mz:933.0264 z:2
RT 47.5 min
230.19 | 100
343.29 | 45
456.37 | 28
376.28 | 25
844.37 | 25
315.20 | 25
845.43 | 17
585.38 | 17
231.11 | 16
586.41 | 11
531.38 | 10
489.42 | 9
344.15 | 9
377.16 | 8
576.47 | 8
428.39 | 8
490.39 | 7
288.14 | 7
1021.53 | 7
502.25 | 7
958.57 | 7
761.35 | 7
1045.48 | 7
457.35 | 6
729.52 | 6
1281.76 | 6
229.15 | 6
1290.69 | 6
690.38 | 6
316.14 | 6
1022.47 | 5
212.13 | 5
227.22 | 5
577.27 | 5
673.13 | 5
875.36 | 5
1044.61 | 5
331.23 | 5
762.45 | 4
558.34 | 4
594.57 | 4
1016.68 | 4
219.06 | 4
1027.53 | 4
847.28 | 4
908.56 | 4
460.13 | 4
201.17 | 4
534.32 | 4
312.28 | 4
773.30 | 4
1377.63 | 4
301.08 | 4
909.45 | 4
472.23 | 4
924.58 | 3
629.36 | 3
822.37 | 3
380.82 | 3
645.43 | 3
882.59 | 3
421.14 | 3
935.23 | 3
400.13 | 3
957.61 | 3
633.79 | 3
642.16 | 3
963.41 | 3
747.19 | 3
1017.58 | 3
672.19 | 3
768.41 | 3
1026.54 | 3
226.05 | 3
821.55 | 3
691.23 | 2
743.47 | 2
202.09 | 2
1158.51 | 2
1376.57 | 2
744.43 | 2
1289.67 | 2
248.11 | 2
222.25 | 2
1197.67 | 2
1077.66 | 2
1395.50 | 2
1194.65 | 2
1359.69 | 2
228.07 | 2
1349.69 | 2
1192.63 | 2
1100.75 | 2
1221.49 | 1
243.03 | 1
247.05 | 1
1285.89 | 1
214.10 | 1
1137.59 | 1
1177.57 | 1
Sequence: (tmt)-LLESGDLSMNSIK(tmt)
Confidence in the match: 0.99
PTMs: a TMT 6/10/11-plex tag on the N-terminus and a TMT 6/10/11-plex tag on K13 | Formula: C75[13C]8H143N17[15N]2O26S | Calculated mass: 1864.0381 Da | Source protein: AP-3 complex subunit delta-1 (Ap3d1, O54774) | Location: 1107-1119 | Neutral mass: 1864.038 Da | Order not fixed by the main ion series: S4-G5
Labelled peaks:
a(1)	315.20
b(1)	343.29
y(1)	376.28
y(1) isotope	377.16
a(2)	428.39
b(2)	456.37
b(2) isotope	457.35
y(2)	489.42
y(3)	576.47
b(3)	585.38
y(4)	690.38
y(4) isotope	691.23
b(5)	729.52
y(5)	821.55
b(6)	844.37
b(6) isotope	845.43
y(6)	908.56
b(7)	957.61
y(7)	1021.53
y(7) isotope	1022.47
b(8)-18	1026.54
b(8)	1044.61
b(10)	1289.67
b(11)-17	1359.69

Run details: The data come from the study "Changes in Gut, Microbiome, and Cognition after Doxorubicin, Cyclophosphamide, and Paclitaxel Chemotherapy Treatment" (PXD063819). Sample origin: Mus musculus. enzyme=trypsin. Spectrometer: Orbitrap Eclipse. Fragment m/z values are accurate only to about 0.5.